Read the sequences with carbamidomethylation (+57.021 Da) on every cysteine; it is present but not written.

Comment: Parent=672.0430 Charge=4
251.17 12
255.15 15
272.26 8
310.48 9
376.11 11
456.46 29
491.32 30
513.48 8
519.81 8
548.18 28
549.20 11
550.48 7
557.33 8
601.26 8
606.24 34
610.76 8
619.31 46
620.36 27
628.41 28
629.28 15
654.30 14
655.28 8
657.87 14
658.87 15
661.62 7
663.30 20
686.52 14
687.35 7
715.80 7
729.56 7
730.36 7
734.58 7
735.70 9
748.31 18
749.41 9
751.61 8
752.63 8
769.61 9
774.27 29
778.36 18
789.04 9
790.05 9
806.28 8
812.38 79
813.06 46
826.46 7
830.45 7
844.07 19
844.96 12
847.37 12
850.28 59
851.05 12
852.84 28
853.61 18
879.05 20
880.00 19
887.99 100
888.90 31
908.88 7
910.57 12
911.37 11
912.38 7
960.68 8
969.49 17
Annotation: {"376.11": "y3", "491.32": "y4", "548.18": "y5", "619.31": "y6", "748.31": "y7", "557.33": "y10++", "657.87": "y12++", "789.04": "y14++", "852.84": "y15++", "910.57": "y16++", "774.27": "y21+++", "812.38": "y22+++", "850.28": "y23+++", "251.17": "b2", "686.52": "b12++", "830.45": "b15++", "887.99": "b16++", "969.49": "b17++", "730.36": "y7-H2O", "879.05": "b16-H2O++", "549.20": "y5 isotope", "749.41": "y7 isotope"}
Possible identities:
1. HLDGGKEEDQFDNSSDYEAGDKTK | 99%
Modified residues: none
Formula: C111H165N31O47
Matched intensity: 50%
Precursor neutral mass: 2684.143 Da

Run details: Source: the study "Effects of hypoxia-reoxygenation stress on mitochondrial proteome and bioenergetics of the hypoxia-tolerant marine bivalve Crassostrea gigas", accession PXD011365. The biological material was derived from Magallana gigas. The digesting enzyme was trypsin. Fragment masses are of low resolution, good to about 0.5 m/z.